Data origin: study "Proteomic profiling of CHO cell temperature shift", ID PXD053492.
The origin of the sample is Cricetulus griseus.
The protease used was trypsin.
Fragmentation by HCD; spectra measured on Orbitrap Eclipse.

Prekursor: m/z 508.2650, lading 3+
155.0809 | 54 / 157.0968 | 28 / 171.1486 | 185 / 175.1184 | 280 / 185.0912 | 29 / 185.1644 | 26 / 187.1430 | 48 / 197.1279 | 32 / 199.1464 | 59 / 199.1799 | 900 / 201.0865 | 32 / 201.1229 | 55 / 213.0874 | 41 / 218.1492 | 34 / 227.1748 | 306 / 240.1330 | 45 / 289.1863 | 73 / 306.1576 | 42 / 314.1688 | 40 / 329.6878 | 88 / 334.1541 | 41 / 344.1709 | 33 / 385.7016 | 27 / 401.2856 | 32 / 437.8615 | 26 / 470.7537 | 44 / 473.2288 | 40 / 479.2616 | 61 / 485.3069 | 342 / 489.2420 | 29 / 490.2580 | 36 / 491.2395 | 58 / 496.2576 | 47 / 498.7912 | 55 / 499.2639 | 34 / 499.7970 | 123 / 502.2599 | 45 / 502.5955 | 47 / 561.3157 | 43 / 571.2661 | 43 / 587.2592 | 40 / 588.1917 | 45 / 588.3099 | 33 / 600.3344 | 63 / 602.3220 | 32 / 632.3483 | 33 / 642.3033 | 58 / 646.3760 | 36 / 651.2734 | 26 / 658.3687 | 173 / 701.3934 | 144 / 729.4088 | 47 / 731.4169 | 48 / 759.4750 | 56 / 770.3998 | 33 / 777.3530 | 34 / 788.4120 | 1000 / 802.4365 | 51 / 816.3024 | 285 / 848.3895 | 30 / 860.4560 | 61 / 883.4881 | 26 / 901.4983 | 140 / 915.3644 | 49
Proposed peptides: {"QEAVHTQAPC(cam)LLR": "high, 90%"}
Molecular formula: C64H107N21O20S
Theoretical neutral mass: 1521.7722 Da
Cleavages seen: 5 of 12
Order not shown by the fragments: Q1-Q7
Explained peaks: [(175.1184, "y1"), (329.6878, "y5++"), (401.2856, "y3"), (470.7537, "y8-H2O++"), (502.2599, "p-H2O+++"), (502.5955, "p-H2O+++ isotope"), (561.3157, "y4"), (658.3687, "y5"), (729.4088, "y6"), (777.3530, "b7-NH3"), (848.3895, "b8-NH3")]
Probably co-isolated: LLSTDPVAAK (2+, m/z 507.80): y2 218.1492, b2 227.1748, y3 289.1863, y5 485.3069, y6 600.3344, y8 788.4120, y9 901.4983